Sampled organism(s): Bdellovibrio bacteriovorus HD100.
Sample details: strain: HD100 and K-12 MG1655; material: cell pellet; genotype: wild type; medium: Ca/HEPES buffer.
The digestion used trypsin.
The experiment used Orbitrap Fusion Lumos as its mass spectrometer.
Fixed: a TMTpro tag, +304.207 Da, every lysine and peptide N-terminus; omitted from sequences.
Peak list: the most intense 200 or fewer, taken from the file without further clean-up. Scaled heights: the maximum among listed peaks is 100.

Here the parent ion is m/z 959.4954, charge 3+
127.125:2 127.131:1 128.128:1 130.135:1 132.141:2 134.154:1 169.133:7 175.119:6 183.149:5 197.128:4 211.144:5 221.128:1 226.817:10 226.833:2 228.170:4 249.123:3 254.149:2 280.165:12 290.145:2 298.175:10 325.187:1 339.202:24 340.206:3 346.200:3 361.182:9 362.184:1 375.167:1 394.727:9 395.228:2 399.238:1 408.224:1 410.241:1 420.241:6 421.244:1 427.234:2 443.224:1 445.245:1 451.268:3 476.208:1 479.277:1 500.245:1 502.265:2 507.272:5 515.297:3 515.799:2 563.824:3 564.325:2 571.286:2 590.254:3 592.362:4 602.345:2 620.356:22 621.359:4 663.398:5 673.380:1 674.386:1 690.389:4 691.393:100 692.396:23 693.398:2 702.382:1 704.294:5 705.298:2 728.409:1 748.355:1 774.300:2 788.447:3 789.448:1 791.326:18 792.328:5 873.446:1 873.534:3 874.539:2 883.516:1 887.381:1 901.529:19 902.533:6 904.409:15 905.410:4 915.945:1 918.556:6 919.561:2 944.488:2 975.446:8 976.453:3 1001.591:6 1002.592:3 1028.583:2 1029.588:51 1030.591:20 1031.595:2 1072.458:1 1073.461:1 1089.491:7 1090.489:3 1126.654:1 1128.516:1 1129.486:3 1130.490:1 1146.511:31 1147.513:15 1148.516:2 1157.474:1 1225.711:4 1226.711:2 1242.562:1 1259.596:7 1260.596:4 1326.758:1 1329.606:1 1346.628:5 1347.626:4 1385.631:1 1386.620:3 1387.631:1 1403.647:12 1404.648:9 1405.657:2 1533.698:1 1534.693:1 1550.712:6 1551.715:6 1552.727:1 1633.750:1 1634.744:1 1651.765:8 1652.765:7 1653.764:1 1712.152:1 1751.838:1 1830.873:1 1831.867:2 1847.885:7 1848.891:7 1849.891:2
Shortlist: {"DSLAPLQPVTFGSLGNALSNNDADR": "99%"}
PTMs: only the fixed ones | Molecular formula: C117[13C]7H199N33[15N]2O43 | Theoretical neutral mass: 2875.4637 Da | Mass error: +0.2 ppm | Order taken from the database: P8-V9
What each peak is: 175.119 [y1], 290.145 [y2], 361.182 [y3], 476.208 [y4], 590.254 [y5], 704.294 [y6], 791.326 [y7], 904.409 [y8], 975.446 [y9], 1089.491 [y10], 1146.511 [y11], 1259.596 [y12], 1346.628 [y13], 1403.647 [y14], 1550.712 [y15], 1651.765 [y16], 1847.885 [y18], 420.241 [b1], 507.272 [b2], 620.356 [b3], 691.393 [b4], 788.447 [b5], 901.529 [b6], 1029.588 [b7], 1225.711 [b9], 1326.758 [b10], 774.300 [y7-NH3], 887.381 [y8-NH3], 1072.458 [y10-NH3], 1129.486 [y11-NH3], 1242.562 [y12-NH3], 1329.606 [y13-NH3], 1385.631 [y14-H2O], 1386.620 [y14-NH3], 1533.698 [y15-NH3], 1633.750 [y16-H2O], 1634.744 [y16-NH3], 1830.873 [y18-NH3], 602.345 [b3-H2O], 673.380 [b4-H2O], 883.516 [b6-H2O], 479.277 [a2], 592.362 [a3], 663.398 [a4], 873.534 [a6], 1001.591 [a7], 169.133 [int. PV-CO], 183.149 [int. PL-CO], 197.128 [int. PV], 211.144 [int. PL], 221.128 [int. TF-CO], 249.123 [int. TF], 280.165 [int. PVT-H2O], 298.175 [int. PVT], 325.187 [int. QPV], 339.202 [int. PLQ], 410.241 [int. APLQ], 445.245 [int. PVTF], 502.265 [int. PVTFG], 127.125 [reporter], 127.131 [reporter], 128.128 [reporter], 130.135 [reporter], 132.141 [reporter], 134.154 [reporter], 340.206 [int. PLQ M+1], 362.184 [y3 M+1], 421.244 [b1 M+1], 621.359 [b3 M+1], 692.396 [b4 M+1], 693.398 [b4 M+2], 705.298 [y6 M+1], 789.448 [b5 M+1], 792.328 [y7 M+1], 874.539 [a6 M+1], 902.533 [b6 M+1], 905.410 [y8 M+1], 976.453 [y9 M+1], 1002.592 [a7 M+1], 1030.591 [b7 M+1], 1031.595 [b7 M+2], 1073.461 [y10-NH3 M+1], 1090.489 [y10 M+1], 1130.490 [y11-NH3 M+1], 1147.513 [y11 M+1], 1148.516 [y11 M+2], 1226.711 [b9 M+1], 1260.596 [y12 M+1], 1347.626 [y13 M+1], 1387.631 [y14-NH3 M+1], 1404.648 [y14 M+1], 1405.657 [y14 M+2], 1534.693 [y15-NH3 M+1], 1551.715 [y15 M+1], 1552.727 [y15 M+2], 1652.765 [y16 M+1], 1653.764 [y16 M+2], 1831.867 [y18-NH3 M+1], 1848.891 [y18 M+1], 1849.891 [y18 M+2]